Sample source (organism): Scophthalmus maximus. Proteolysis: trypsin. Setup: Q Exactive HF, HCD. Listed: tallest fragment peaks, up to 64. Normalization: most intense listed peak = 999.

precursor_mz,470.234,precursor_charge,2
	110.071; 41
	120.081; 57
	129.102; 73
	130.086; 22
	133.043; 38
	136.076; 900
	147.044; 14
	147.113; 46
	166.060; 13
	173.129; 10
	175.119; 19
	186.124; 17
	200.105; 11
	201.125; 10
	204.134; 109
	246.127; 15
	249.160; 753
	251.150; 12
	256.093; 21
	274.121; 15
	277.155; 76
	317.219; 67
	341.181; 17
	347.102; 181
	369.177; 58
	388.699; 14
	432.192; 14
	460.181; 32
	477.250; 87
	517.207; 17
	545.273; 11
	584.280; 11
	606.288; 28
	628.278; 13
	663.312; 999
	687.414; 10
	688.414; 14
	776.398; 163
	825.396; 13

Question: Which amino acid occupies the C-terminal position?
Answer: Residue: lysine (K).

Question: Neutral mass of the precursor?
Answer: Using (m/z − 1.00728) × 2, the mass is 938.453 Da.

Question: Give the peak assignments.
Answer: y1-H2O = 129.102 | y1-NH3 = 130.086 | imm. C(cam) = 133.043 | imm. Y = 136.076 | y1 = 147.113 | y2-H2O = 186.124 | y2 = 204.134 | internal-C[+57.0215]I-CO = 246.127 | a2 = 249.160 | internal-C[+57.0215]I = 274.121 | b2 = 277.155 | y3 = 317.219 | internal-GEC[+57.0215] = 347.102 | y7(2+) = 388.699 | y4 = 477.250 | y5 = 606.288 | y6 = 663.312 | y7 = 776.398

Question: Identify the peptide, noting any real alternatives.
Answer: YIGEC[+57.0215]IGK (prob. 0.99)